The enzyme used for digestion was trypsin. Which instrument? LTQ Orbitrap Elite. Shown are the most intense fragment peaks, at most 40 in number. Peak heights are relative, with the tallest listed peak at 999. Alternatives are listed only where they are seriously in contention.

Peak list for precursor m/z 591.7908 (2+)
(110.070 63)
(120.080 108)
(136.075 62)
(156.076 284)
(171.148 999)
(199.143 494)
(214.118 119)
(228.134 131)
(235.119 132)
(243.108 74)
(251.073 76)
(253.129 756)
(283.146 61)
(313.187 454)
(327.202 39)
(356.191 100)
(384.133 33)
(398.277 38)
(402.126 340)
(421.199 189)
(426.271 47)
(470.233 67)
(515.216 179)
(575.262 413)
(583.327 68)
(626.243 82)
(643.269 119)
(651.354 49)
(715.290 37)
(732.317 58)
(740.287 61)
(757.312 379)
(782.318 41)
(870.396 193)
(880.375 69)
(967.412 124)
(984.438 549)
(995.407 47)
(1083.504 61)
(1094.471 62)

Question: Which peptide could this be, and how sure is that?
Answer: VVNLNQLC(+45.99)PH (0.99)

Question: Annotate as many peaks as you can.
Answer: 156.076 [y1], 253.129 [y2], 402.126 [y3], 515.216 [y4], 643.269 [y5], 757.312 [y6], 870.396 [y7], 984.438 [y8], 1083.504 [y9], 199.143 [b2], 313.187 [b3], 426.271 [b4], 235.119 [y2-H2O], 626.243 [y5-NH3], 740.287 [y6-NH3], 967.412 [y8-NH3], 171.148 [a2], 398.277 [a4], 214.118 [int VN], 228.134 [int NL], 243.108 [int NQ], 327.202 [int VNL], 356.191 [int LNQ], 470.233 [int NLNQ], 110.070 [immonium H]

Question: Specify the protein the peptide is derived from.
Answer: Venom allergen/ancylostoma secreted protein-like 7 isoform 1 (G4XWX4), residues 21 to 30.